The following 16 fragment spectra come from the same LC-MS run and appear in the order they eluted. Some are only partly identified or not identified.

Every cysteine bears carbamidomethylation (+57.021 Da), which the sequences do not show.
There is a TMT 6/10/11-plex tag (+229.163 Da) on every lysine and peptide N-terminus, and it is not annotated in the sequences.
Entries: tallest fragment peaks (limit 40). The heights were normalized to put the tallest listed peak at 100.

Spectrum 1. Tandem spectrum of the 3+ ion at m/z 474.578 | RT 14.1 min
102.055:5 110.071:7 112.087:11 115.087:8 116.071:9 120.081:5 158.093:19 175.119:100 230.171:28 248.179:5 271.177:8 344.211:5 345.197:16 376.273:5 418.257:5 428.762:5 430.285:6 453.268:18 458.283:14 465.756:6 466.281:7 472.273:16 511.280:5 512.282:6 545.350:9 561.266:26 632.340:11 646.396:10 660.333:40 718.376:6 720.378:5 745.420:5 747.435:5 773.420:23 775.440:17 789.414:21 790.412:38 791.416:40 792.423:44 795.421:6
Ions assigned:
ion	m/z
y1 +R	175.119
b1 +N	344.211
b2 +Q	472.273
y1-NH3	158.093
Imm-R-NH3	112.087
Imm-F	120.081
tag ion	230.171
Putative peptide: NQPQFQQM(ox)R
Certainty: strong, 90%
Chemical formula: C57[13C]4H97N18[15N]O18S; Theoretical neutral mass: 1420.7084 Da

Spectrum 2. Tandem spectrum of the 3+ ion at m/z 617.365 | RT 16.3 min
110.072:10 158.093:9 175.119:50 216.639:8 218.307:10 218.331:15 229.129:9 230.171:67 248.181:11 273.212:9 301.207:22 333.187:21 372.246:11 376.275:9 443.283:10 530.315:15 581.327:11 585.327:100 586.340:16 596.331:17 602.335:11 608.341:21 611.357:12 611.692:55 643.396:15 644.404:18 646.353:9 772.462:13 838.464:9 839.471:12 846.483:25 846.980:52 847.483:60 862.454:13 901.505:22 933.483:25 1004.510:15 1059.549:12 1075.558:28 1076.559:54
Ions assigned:
ion	m/z
y1 +K	376.275
b5 2+	581.327
b3-H2O 2+	443.283
precursor-H2O 3+	611.357
precursor-NH3 3+	611.692
tag ion	230.171
Putative peptide: RKCEEEIAK
Certainty: strong, 90%
Chemical formula: C71[13C]12H143N18[15N]3O23S; Theoretical neutral mass: 1849.0700 Da

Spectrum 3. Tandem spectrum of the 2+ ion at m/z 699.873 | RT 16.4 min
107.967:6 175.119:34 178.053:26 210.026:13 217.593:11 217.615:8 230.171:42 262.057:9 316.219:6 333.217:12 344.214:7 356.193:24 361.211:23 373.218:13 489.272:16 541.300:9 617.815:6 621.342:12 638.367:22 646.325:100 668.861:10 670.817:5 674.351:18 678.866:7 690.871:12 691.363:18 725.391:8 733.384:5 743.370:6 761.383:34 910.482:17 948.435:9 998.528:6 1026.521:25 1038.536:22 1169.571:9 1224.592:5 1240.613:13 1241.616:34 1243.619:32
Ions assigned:
ion	m/z
y1 +R	175.119
y3 +PT	373.218
y5 +PA	541.300
y6 +P	638.367
y7 +S	725.391
y9 +GQ	910.482
y10 +Q	1038.536
b1 +M	361.211
b2 +Q	489.272
b4 +GQ	674.351
b5 +S	761.383
b8 +PPA	1026.521
y3-NH3	356.193
y6-NH3	621.342
b5-H2O	743.370
a1	333.217
a5	733.384
a8	998.528
precursor-H2O 2+	690.871
precursor-NH3 2+	691.363
tag ion	230.171
Putative peptide: MQGQSPPAPTR
Certainty: very strong, 99%
Chemical formula: C56[13C]4H100N17[15N]O18S; Theoretical neutral mass: 1397.7288 Da

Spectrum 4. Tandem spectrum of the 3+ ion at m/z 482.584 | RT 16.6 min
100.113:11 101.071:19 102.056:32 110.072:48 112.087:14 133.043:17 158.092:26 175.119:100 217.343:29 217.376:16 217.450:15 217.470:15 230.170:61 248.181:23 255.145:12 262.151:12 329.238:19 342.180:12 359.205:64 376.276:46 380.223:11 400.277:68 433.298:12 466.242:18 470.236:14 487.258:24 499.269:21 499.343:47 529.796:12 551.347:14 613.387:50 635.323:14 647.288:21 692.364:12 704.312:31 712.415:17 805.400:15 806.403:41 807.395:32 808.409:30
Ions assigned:
ion	m/z
y1 +R	175.119
y2 +S	262.151
y3 +P	359.205
y4 +Q	487.258
y5 +C	647.288
y6 +G	704.312
b1 +V	329.238
b2 +A	400.277
b3 +V	499.343
b4 +N	613.387
y1-NH3	158.092
y3-NH3	342.180
y4-NH3	470.236
Imm-Q	101.071
Imm-E	102.056
Imm-R-NH3	112.087
Imm-C(cam)	133.043
tag ion	230.170
Putative peptide: VAVNEGCQPSR
Certainty: very strong, 99%
Chemical formula: C56[13C]4H101N18[15N]O20S; Theoretical neutral mass: 1444.7296 Da

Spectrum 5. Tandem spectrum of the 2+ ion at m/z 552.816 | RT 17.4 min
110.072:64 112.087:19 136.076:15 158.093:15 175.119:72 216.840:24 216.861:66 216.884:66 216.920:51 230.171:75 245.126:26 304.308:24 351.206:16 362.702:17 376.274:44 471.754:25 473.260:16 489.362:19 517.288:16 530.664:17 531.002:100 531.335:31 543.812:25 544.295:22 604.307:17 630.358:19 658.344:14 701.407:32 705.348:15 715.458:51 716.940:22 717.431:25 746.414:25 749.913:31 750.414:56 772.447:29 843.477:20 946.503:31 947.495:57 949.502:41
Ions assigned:
ion	m/z
y1 +R	175.119
y8	746.414
b3 +EAS	517.288
b4 +L	630.358
b5 +A	701.407
b6 +A	772.447
b7 +A	843.477
y1-NH3	158.093
y2-NH3	245.126
y7-NH3	658.344
precursor-H2O 2+	543.812
precursor-NH3 2+	544.295
Imm-R-NH3	112.087
tag ion	230.171
Putative peptide: EASLAAASR
Certainty: very strong, 99%
Chemical formula: C43[13C]4H82N13[15N]O16; Theoretical neutral mass: 1103.6138 Da

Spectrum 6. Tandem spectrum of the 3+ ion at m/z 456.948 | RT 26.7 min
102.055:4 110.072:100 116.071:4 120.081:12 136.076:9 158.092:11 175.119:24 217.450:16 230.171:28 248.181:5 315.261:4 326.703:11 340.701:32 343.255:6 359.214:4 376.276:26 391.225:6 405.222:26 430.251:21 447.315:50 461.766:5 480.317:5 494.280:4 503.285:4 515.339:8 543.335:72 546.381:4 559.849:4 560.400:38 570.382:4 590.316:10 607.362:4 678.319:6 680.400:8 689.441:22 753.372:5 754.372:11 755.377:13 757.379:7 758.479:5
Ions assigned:
ion	m/z
y1 +K	376.276
y2 +A	447.315
y3 +L	560.400
y4 +E	689.441
b1 +E	359.214
b2 +A	430.251
b3 +L	543.335
b4 +H	680.400
b4 2+	340.701
b5 2+ +E	405.222
b6 2+ +L	461.766
a3	515.339
Imm-E	102.055
Imm-H	110.072
tag ion	230.171
Putative peptide: EALHELAK
Certainty: very strong, 99%
Chemical formula: C56[13C]8H107N13[15N]2O17; Theoretical neutral mass: 1367.8178 Da

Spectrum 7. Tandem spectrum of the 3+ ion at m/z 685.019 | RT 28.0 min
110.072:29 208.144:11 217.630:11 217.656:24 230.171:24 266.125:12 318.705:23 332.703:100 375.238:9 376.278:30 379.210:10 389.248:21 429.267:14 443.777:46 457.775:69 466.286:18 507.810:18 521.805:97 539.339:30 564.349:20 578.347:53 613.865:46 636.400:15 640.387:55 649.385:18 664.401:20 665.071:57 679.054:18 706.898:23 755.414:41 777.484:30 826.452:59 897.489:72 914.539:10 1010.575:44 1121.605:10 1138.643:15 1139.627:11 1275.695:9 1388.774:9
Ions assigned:
ion	m/z
y3 +SLR	375.238
y7 2+	379.210
b2 +AQ	429.267
y8-H2O	826.452
Imm-H	110.072
tag ion	230.171
Putative peptide: AQSLCGPEHSAVPDSLR
Certainty: weak, 60%
Alternatives: something unlisted [weak, 40%]

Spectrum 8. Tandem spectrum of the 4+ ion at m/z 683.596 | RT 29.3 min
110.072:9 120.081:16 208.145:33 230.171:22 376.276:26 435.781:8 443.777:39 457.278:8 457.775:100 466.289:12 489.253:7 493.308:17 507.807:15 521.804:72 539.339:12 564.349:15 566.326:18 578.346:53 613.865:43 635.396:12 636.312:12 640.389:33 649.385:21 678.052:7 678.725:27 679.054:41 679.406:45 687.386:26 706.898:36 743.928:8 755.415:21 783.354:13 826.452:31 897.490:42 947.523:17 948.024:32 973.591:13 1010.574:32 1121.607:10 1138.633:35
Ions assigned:
ion	m/z
y1 +K	376.276
y4 +STA	635.396
y8	973.591
y13 2+	743.928
b3 +GSD	489.253
b4 +F	636.312
b5 +M(ox)	783.354
Imm-H	110.072
Imm-F	120.081
tag ion	230.171
Putative peptide: GSDFM(ox)FGEEAPAHHPAAVSTAK
Certainty: strong, 90%
Chemical formula: C115[13C]8H185N29[15N]2O37S; Theoretical neutral mass: 2730.3477 Da

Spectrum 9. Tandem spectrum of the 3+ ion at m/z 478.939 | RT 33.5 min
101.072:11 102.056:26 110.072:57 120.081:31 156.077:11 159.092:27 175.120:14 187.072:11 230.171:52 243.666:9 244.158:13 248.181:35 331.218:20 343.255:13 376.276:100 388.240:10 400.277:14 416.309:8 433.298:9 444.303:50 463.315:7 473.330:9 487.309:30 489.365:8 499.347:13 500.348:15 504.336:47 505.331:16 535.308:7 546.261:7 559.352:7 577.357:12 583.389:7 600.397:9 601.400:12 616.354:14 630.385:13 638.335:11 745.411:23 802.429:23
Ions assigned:
ion	m/z
y1 +K	376.276
y2 +Q	504.336
b1 +T	331.218
b2 +I	444.303
b3 +W	630.385
b4 +D	745.411
b5 +G	802.429
y2-NH3	487.309
y2-NH3 2+	244.158
y3-NH3	616.354
a2	416.309
internal-GE	187.072
Imm-Q	101.072
Imm-E	102.056
Imm-W	159.092
tag ion	230.171
Putative peptide: TIWDGEQK
Certainty: very strong, 99%
Chemical formula: C59[13C]8H105N13[15N]2O19; Theoretical neutral mass: 1433.7920 Da

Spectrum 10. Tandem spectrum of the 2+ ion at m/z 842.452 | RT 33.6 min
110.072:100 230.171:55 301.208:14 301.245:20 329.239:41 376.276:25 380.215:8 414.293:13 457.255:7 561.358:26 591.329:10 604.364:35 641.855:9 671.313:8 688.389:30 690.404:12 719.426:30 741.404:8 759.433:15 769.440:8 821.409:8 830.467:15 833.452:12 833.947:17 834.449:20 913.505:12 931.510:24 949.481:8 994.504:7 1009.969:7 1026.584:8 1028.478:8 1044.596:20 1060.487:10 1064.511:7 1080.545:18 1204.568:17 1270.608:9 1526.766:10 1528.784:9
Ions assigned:
ion	m/z
y1 +K	376.276
y8	1270.608
b1 +A	301.208
b2 +L	414.293
b3 +F	561.358
precursor-H2O 2+	833.452
Imm-H	110.072
tag ion	230.171
precursor-H2O 2+ isotope	833.947
precursor-H2O 2+ 2nd isotope	834.449
Putative peptide: ALFHM(ox)DNAYK
Certainty: strong, 90%
Chemical formula: C71[13C]8H120N16[15N]2O20S; Theoretical neutral mass: 1682.8856 Da

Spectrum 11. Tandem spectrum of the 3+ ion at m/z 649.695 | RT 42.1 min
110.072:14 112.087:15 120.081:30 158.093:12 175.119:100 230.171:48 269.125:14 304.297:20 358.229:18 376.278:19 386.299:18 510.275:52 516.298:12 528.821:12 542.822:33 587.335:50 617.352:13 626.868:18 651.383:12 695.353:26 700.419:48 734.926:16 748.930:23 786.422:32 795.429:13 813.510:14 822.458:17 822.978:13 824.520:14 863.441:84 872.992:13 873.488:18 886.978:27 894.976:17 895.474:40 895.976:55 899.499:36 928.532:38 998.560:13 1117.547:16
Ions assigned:
ion	m/z
y1 +R	175.119
y5	695.353
y7 +PA	863.441
y8 2+ +R	510.275
y14 2+	795.429
b1 +Q	358.229
b3 +AS	516.298
b4 +A	587.335
b5 +L	700.419
b6 +I	813.510
b7 +D	928.532
b8 2+ +R	542.822
b10 2+ +PA	626.868
b12 2+ +PF	748.930
b13 2+ +F	822.458
b14 2+ +E	886.978
y1-NH3	158.093
y9-NH3	1117.547
y14-H2O 2+	786.422
Imm-R-NH3	112.087
Imm-F	120.081
tag ion	230.171
Putative peptide: QASALIDRPAPFFER
Certainty: very strong, 99%
Chemical formula: C86[13C]4H140N23[15N]O24; Theoretical neutral mass: 1946.0577 Da

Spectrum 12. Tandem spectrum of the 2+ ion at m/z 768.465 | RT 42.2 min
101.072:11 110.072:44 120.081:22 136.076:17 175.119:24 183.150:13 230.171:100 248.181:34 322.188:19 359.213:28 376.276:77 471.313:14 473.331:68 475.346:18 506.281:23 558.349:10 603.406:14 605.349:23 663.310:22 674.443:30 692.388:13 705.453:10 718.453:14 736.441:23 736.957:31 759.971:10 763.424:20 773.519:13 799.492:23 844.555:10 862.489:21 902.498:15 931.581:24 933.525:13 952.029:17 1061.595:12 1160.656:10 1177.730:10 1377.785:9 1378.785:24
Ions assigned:
ion	m/z
y1 +K	376.276
y2 +V	475.346
y3 +Q	603.406
y4 +A	674.443
y5 +V	773.519
y6 +A	844.555
y7 +S	931.581
y9 +FV	1177.730
b1 +E	359.213
b2 +F	506.281
b3 +V	605.349
b4 +S	692.388
b5 +A	763.424
b6 +V	862.489
b7 +A	933.525
b8 +Q	1061.595
b9 +V	1160.656
Imm-Q	101.072
Imm-F	120.081
tag ion	230.171
Putative peptide: EFVSAVAQVK
Certainty: very strong, 99%
Chemical formula: C65[13C]8H120N14[15N]2O19; Theoretical neutral mass: 1534.9125 Da

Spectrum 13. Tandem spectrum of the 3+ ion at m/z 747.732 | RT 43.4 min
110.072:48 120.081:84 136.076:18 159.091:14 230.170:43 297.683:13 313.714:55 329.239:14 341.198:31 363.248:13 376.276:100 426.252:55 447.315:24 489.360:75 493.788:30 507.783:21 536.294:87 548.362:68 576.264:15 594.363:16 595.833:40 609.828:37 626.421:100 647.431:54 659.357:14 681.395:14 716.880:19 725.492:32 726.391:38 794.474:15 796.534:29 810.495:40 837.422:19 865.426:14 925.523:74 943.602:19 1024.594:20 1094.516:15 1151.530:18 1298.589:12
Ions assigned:
ion	m/z
y1 +K	376.276
y2 +L	489.360
y3 +H	626.421
y3 2+	313.714
y4 +V	725.492
y4 2+	363.248
y5 +A	796.534
y6 +F	943.602
b1 +V	329.239
b6	865.426
b8 +ND	1094.516
b9 +G	1151.530
b10 +F	1298.589
Imm-H	110.072
Imm-F	120.081
tag ion	230.170
Putative peptide: VSM(ox)SSQNDGFFAVHLK
Certainty: very strong, 99%
Chemical formula: C94[13C]8H159N23[15N]2O29S; Theoretical neutral mass: 2240.1665 Da

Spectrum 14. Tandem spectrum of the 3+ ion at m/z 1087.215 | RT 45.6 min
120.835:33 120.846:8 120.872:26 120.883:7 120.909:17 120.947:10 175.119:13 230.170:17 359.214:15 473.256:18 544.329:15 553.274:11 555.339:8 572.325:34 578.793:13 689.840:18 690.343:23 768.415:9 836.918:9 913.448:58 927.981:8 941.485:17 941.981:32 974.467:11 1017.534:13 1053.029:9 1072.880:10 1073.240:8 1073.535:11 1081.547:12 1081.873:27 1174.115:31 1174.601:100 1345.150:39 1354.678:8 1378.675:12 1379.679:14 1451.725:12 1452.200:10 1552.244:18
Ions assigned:
ion	m/z
y1 +R	175.119
y4 +SQY	553.274
y11	1378.675
y11 2+	689.840
b1 +E	359.214
b2 +N	473.256
b3 +V	572.325
b6 +PED	913.448
b8 2+ +SR	578.793
b11 +PPT	1451.725
b15 2+	941.485
a3	544.329
precursor-NH3 3+	1081.547
tag ion	230.170
y11 2+ isotope	690.343
b15 2+ isotope	941.981
precursor-NH3 3+ isotope	1081.873
y11 isotope	1379.679
Putative peptide: ENVPEDSRPPTGYPLPPQIFNESQYR
Certainty: strong, 90%
Chemical formula: C143[13C]4H220N37[15N]O46; Theoretical neutral mass: 3258.6148 Da

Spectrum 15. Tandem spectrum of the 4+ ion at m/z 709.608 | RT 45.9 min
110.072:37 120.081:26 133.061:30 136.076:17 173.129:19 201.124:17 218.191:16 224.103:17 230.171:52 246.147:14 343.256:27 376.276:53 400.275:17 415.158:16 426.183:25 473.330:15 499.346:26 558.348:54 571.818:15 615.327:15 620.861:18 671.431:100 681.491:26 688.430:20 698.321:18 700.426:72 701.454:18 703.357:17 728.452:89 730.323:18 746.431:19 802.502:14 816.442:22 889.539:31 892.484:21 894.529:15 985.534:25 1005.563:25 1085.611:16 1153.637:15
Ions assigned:
ion	m/z
y12 2+	730.323
b1 +L	343.256
b4 +QTQ	700.426
b6 +PP	894.529
y7-NH3 2+	426.183
y12-CH4SO 2+	698.321
Imm-F	120.081
Imm-Y	136.076
tag ion	230.171
Putative peptide: LQTQPPSLPGQPPM(ox)YSGTIDCFR
Certainty: weak, 60%
Alternatives: something unlisted [weak, 40%]

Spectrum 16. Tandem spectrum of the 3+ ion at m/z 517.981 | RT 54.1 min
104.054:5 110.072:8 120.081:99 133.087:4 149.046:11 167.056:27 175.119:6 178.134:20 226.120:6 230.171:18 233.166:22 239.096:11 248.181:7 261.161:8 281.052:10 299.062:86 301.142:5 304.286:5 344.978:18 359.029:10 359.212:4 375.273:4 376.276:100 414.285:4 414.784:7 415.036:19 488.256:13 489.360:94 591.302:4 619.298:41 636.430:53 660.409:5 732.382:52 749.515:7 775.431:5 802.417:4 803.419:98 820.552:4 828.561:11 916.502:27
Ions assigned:
ion	m/z
y1 +K	376.276
y2 +L	489.360
y3 +F	636.430
y4 +L	749.515
y5 +A	820.552
b1 +E	359.212
b2 +E	488.256
b3 +M	619.298
b4 +L	732.382
b5 +A	803.419
b6 +L	916.502
a3	591.302
internal-LF-CO	233.166
internal-LF	261.161
Imm-M	104.054
Imm-F	120.081
tag ion	230.171
Putative peptide: EEMLALFLK
Certainty: very strong, 99%
Chemical formula: C67[13C]8H124N12[15N]2O18S; Theoretical neutral mass: 1550.9148 Da

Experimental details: Sample organism: Rattus norvegicus. Conditions of this sample: material: adenohypophysis; multiplexed conditions: negative control and GnRH (gonadorelin) treated. The proteins were cleaved with trypsin. Acquired on Q Exactive HF with HCD.